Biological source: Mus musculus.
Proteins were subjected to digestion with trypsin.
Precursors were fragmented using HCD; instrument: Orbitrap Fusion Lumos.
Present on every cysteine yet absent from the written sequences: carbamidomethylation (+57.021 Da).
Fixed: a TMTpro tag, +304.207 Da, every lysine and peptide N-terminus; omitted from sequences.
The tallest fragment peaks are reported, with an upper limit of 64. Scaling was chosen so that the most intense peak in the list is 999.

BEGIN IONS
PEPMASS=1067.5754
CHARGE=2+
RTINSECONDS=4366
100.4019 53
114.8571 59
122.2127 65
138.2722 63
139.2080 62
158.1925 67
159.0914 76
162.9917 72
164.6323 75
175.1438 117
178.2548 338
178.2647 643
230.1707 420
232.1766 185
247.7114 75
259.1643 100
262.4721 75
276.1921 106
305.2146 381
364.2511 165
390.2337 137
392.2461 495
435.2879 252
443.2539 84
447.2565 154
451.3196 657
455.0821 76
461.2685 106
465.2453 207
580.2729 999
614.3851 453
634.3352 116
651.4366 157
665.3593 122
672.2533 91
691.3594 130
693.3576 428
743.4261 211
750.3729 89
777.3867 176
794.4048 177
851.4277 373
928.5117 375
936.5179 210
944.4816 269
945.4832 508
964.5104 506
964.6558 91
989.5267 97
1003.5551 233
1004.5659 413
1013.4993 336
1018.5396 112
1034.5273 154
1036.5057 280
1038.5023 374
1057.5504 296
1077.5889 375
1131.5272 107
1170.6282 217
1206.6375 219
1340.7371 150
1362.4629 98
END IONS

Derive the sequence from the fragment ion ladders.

Precursor: m/z 1067.5754; charge: 2+; neutral mass: 2133.136 Da.

Reading the y ions from the C-terminus, with water plus a proton (19.018) as the start:
y1 451.3196: +432.3018 = K(+304.21)
y2 614.3851: +163.0655 = Y
y3 743.4261: +129.0410 = E
y5 928.5117: +185.0856 = possibly A + N, or G + Q
y6 1057.5504: +129.0387 = E
y7 1170.6282: +113.0778 = L/I
y9 1340.7371: +170.1089 = possibly A + V, or G + L/I
Gap from the last y ion to MH+: 793.41 = an open gap

b-ion ladder, read starting at the N-terminus, from a single proton (1.007):
b1 465.2453: +464.2380 = C(+57.02) with the terminal +304.21
b2 580.2729: +115.0276 = D
b3 693.3576: +113.0847 = L/I
b4 794.4048: +101.0472 = T
b5 851.4277: +57.0229 = G
b6 964.5104: +113.0827 = L/I
b7 1077.5889: +113.0785 = L/I
b8 1206.6375: +129.0486 = E

That gives CDLTGLLE(185.0856 Da)EYK; these steps do not settle the rest. I and L are not distinguished.

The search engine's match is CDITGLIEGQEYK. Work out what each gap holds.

185.0856 Da is GQ, whose residues add up to 185.080.
The whole peptide comes to 2133.127 Da, against 2133.136 measured.

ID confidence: 99%
Peaks accounted for: 451.3196 -> y(1) | 614.3851 -> y(2) | 743.4261 -> y(3) | 928.5117 -> y(5) | 1057.5504 -> y(6) | 1170.6282 -> y(7) | 1340.7371 -> y(9) | 465.2453 -> b(1) | 580.2729 -> b(2) | 693.3576 -> b(3) | 794.4048 -> b(4) | 851.4277 -> b(5) | 964.5104 -> b(6) | 1077.5889 -> b(7) | 1206.6375 -> b(8) | 665.3593 -> a(3) | 936.5179 -> a(6) | 305.2146 -> cleaved tag